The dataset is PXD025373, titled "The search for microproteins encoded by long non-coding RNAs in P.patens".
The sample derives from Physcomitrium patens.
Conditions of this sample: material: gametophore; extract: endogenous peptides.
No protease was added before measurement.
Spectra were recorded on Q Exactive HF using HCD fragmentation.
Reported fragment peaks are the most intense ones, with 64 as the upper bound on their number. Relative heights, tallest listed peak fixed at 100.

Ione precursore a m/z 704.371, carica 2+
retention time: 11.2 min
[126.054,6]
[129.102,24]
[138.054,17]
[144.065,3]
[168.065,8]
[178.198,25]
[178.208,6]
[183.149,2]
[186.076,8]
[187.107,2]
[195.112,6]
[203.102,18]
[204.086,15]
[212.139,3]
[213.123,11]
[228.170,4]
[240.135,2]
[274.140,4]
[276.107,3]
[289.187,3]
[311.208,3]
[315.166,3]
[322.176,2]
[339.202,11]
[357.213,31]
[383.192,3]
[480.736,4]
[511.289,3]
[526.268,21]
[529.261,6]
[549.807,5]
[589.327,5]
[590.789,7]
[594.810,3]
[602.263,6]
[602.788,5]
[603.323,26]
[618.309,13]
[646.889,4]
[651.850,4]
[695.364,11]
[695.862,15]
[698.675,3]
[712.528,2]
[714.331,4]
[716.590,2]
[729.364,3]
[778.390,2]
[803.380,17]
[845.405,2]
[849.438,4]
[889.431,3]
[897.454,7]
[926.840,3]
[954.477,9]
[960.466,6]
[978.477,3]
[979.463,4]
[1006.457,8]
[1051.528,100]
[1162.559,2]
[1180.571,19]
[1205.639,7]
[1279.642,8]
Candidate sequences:
  KVEPGPAGRQNAPS: 0.99
Mods: none
Bond coverage: 9 of 13
Order taken from the database: P6-A7, G8-N11
What each peak is:
1051.528: y11
357.213: b3
603.323: b12 2+
526.268: y11 2+
1180.571: y12
203.102: y2
695.862: precursor-NH3 2+
339.202: b3-H2O
695.364: precursor-H2O 2+
954.477: y10
1279.642: y13
590.789: y12 2+
897.454: y9
1205.639: b12
651.850: b13 2+
228.170: b2
274.140: y3
383.192: internal VEPG
511.289: b5
729.364: y7
594.810: b12-NH3 2+
1162.559: y12-H2O